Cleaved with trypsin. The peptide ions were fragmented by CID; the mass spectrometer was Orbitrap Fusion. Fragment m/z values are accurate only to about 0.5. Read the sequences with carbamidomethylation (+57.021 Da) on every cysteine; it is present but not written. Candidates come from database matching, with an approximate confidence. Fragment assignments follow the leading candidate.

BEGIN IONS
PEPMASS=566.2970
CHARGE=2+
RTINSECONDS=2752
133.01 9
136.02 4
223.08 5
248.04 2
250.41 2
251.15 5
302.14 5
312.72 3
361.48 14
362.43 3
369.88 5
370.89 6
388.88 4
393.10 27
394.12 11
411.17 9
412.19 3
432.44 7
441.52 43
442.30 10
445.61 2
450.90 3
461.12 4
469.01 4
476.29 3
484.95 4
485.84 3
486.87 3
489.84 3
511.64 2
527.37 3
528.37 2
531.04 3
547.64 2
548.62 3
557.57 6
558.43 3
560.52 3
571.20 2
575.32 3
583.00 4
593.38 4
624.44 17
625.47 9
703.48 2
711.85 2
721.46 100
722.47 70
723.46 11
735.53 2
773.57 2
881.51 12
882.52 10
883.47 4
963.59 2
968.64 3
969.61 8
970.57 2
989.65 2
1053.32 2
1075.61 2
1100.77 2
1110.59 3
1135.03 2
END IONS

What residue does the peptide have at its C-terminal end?
Lysine, K.

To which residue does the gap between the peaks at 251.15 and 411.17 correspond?
A residue mass of 160.03, that of cysteine (C) with carbamidomethylation, matches the observed gap of 160.02.

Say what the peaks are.
a(2) at 223.08, b(2) at 251.15, y(6)(2+) at 312.72, y(7)(2+) at 361.48, b(3)-H2O at 393.10, b(3) at 411.17, b(3) iso1 at 412.19, y(8)(2+) at 441.52, y(9)(2+) at 484.95, y(5) at 527.37, y(6) at 624.44, y(6) iso1 at 625.47, y(7)-H2O at 703.48, y(7) at 721.46, y(8) at 881.51, y(9) at 968.64

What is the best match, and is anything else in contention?
YSCPPPALVK
Conf.: 99%

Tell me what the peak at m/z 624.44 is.
The peak at m/z 624.44 is y(6): the last 6 residues (PPALVK), charge 1+.

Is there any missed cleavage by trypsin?
No site was missed.